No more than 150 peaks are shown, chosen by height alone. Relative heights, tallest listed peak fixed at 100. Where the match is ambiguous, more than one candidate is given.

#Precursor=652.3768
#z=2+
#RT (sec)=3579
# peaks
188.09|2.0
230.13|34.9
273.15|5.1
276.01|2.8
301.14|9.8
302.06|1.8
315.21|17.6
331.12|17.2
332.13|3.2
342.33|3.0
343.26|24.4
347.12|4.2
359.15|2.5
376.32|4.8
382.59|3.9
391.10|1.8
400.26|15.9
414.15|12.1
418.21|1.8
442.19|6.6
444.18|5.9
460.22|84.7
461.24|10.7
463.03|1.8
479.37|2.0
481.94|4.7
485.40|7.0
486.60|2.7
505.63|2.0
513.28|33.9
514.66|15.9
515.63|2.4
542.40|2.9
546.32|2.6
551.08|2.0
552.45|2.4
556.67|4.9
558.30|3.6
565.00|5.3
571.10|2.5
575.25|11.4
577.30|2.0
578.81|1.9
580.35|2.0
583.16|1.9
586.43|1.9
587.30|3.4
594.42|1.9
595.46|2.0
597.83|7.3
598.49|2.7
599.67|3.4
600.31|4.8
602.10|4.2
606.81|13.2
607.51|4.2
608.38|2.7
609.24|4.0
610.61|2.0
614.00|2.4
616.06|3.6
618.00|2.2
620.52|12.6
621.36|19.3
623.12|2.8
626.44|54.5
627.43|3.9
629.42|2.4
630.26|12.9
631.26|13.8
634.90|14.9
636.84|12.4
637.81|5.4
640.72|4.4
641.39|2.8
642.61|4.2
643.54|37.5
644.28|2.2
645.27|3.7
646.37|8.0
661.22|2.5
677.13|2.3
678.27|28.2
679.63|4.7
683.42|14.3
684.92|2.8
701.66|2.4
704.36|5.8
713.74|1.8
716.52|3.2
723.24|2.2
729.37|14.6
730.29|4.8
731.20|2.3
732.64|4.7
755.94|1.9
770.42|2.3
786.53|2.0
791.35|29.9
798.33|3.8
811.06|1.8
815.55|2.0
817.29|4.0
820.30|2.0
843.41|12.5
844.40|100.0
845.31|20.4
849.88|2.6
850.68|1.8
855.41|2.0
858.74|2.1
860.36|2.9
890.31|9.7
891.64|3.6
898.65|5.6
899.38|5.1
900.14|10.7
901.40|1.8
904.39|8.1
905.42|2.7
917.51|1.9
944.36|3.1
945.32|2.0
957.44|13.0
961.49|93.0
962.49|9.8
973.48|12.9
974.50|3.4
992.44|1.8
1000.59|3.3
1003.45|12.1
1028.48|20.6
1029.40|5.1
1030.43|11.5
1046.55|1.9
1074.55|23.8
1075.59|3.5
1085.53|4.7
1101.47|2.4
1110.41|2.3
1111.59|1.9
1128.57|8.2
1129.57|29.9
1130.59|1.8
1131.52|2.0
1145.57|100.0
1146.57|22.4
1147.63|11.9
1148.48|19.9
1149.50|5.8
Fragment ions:
a1	315.21
b1	343.26
y3	347.12
b2	400.26
y4	461.24
a3	485.40
b3	513.28
a4	598.49
y5	621.36
b4	626.44
b4+i	627.43
prec-H2O²⁺	643.54
y6-NH3	661.22
y6	678.27
b5	683.42
y7	791.35
b6	843.41
y8	904.39
y8+i	905.42
b7	957.44
y9	961.49
y9+i	962.49
b8	1028.48
b8+i	1029.40
b9	1129.57
b9+i	1130.59
Leading candidate: [+229.1629]-IGLLGC[+57.0215]NATR (confidence 99%)
Modifications: a TMT 6/10/11-plex tag on the N-terminus and carbamidomethylation on C6
Intensity explained: 35%
Bond coverage: 9 of 9
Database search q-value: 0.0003
Source protein: Alanine--glyoxylate aminotransferase (AGXT, P21549)
Taxon: Homo sapiens
Order taken from the database: none

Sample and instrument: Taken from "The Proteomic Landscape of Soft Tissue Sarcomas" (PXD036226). Organism(s): Homo sapiens. Experimental condition: material: formalin-fixed paraffin-embedded tumour tissue; clinical group: soft tissue sarcoma; mixed: 10 sarcoma patient samples plus pooled reference; fraction: high-pH fraction 04. The protease here was trypsin. The peptide ions were fragmented by CID; the mass spectrometer was Orbitrap Fusion Lumos. Fragment tolerance: 0.5 m/z.